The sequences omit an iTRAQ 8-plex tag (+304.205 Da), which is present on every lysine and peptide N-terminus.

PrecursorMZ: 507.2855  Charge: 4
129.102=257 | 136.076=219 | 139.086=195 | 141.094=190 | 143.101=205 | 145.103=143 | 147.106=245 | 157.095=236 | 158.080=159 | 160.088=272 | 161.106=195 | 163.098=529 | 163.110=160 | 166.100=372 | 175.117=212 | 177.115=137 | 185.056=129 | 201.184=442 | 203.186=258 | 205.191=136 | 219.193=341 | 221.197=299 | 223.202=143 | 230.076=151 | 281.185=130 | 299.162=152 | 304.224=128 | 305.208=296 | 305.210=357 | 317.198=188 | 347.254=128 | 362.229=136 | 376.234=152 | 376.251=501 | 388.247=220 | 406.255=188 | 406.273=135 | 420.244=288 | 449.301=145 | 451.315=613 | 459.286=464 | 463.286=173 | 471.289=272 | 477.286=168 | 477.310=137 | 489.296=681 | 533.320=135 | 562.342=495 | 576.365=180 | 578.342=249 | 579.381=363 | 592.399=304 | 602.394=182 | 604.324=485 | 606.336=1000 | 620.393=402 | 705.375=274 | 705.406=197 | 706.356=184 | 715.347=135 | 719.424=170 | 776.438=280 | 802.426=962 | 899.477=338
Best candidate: ATELGVDNETLQK
Probability correct: 99%
Other possibilities: n/a
PTMs: only the fixed ones
Molecular formula: C73[13C]14H148N22[15N]2O30
Monoisotopic mass: 2025.1204 Da
Mass error: -3.7 ppm
Matched intensity: 28%
Bond coverage: 6 of 12
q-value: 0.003
Source protein: Peptidase S8/S53 domain-containing protein (TEU_06030, A0A097QTW9)
Measured neutral mass: 2025.113 Da
Assignments: {"y1": 451.315, "y2": 579.381, "b1": 376.251, "b3": 606.336, "b4": 719.424, "b5": 776.438, "y2-17": 562.342, "y4-18(2+)": 388.247, "b2-18": 459.286, "a2": 449.301, "a3": 578.342, "whole tag": 305.210}

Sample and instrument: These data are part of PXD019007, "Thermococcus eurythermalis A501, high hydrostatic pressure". Organism(s): Thermococcus eurythermalis. Enzyme: trypsin. These spectra were measured on TripleTOF 5600.